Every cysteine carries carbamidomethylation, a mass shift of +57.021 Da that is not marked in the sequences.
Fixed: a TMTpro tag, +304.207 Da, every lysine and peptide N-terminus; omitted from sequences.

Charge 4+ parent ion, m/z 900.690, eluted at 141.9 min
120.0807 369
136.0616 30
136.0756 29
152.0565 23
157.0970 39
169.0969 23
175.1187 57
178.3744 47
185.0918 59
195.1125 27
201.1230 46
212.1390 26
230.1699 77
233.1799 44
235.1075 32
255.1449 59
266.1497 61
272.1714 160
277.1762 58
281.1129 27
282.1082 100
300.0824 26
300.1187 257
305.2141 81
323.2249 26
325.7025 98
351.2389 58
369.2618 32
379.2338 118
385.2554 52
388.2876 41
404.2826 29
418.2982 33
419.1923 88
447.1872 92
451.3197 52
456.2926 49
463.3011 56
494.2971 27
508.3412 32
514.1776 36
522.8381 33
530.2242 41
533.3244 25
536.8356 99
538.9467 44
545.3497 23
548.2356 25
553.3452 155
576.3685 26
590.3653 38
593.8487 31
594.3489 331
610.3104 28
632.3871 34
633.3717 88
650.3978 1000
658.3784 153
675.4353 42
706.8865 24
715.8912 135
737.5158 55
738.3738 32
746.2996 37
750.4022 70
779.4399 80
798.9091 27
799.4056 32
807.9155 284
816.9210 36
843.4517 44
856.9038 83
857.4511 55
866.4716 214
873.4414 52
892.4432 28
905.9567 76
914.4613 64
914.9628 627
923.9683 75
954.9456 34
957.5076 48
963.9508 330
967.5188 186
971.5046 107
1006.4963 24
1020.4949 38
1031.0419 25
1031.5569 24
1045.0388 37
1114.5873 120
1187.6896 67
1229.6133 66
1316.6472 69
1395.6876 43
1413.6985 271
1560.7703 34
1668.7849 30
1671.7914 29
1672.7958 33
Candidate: KTSFDQDS(ph)DVDIFPSDFTSEPPALPR
Estimated probability: 99%
Intensity explained: 78%; Backbone bonds with an ion: 22 of 25; Protein match: DNA topoisomerase 2-beta (Top2b, Q64511); Location: 1561-1586; Species: Mus musculus
Ions assigned: 175.1187 [y(1)], 272.1714 [y(2)], 385.2554 [y(3)], 456.2926 [y(4)], 553.3452 [y(5)], 277.1762 [y(5)++], 650.3978 [y(6)], 325.7025 [y(6)++], 779.4399 [y(7)], 866.4716 [y(8)], 967.5188 [y(9)], 1114.5873 [y(10)], 1229.6133 [y(11)], 1316.6472 [y(12)], 1413.6985 [y(13)], 1560.7703 [y(14)], 737.5158 [b(1)], 369.2618 [b(1)++], 463.3011 [b(3)++], 536.8356 [b(4)++], 1187.6896 [b(5)], 594.3489 [b(5)++], 658.3784 [b(6)++], 715.8912 [b(7)++], 856.9038 [b(9)++], 963.9508 [b(11)++], 1020.4949 [b(12)++], 255.1449 [y(2)-NH3], 633.3717 [y(6)-NH3], 1395.6876 [y(13)-H2O], 706.8865 [b(7)-H2O++], 750.4022 [b(8)-H3PO4++], 807.9155 [b(9)-H3PO4++], 857.4511 [b(10)-H3PO4++], 914.9628 [b(11)-H3PO4++], 954.9456 [b(11)-H2O++], 971.5046 [b(12)-H3PO4++], 1045.0388 [b(13)-H3PO4++], 157.0970 [PS-CO internal], 169.0969 [PA internal], 185.0918 [PS internal], 195.1125 [PP internal], 235.1075 [SF internal], 266.1497 [PPA internal], 282.1082 [PSD-H2O internal], 300.1187 [PSD internal], 379.2338 [PPAL internal], 447.1872 [FPSD internal], 548.2356 [PSDFT internal], 120.0807 [F immonium], 305.2141 [whole tag]

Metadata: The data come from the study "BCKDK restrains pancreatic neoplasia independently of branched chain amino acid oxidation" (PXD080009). Taxonomy: Mus musculus. Mouse pancreas tissue from a KRAS G12D PanIN model was analysed to study the role of BCKDK and BCKDH complex loss in pancreatic neoplasia. Phosphopeptides were enriched and quantified with TMT 16-plex labelling. The peptides come from proteins digested with trypsin. Setup: Orbitrap Fusion Lumos, HCD.